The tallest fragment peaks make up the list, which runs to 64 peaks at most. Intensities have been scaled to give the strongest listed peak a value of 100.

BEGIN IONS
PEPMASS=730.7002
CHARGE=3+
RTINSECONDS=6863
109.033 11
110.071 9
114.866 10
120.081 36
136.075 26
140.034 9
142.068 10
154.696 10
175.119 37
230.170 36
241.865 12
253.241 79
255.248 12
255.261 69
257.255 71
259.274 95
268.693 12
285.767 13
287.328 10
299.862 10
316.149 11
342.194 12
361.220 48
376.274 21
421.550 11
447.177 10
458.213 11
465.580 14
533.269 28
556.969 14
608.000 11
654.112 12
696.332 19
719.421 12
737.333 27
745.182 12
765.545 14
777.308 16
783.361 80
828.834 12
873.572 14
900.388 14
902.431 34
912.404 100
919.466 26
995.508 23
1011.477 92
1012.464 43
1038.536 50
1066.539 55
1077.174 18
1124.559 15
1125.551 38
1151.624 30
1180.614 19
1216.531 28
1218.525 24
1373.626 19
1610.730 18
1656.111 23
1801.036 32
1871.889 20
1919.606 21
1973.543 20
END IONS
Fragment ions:
120.08,immonium F
136.08,immonium Y
175.12,y(1)
230.17,cleaved tag
316.15,int VES
361.22,y(3)
533.27,y(5)
696.33,y(6)
783.36,y(7)
912.40,y(8)
919.47,b(6)
1011.48,y(9)
1038.54,a(7)
1066.54,b(7)
1124.56,y(10)
Suggested sequence: (tmt)-ERTDTSFIVESYGDSVR, near certain
Mods: a TMT 6/10/11-plex tag on the N-terminus
Chemical formula: C91[13C]4H149N24[15N]O34
Monoisotopic mass: 2189.0803 Da
Precursor error: -0.7 ppm
Taxon: Mytilus galloprovincialis
Precursor neutral mass: 2189.079 Da
Order not shown by the fragments: E1-S6, G13-D14, S15-V16

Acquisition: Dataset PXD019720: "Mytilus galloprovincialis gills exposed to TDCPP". Derived from Mytilus galloprovincialis. Experimental condition: run type: fraction series; material: gills; mixed conditions: control, solvent control (acetone) and TDCPP 10 µg/L at 7 and 28 days; extract: high pH reversed-phase peptide fraction; fraction: fraction 2. The protease used was trypsin. These spectra were measured on LTQ Orbitrap Elite.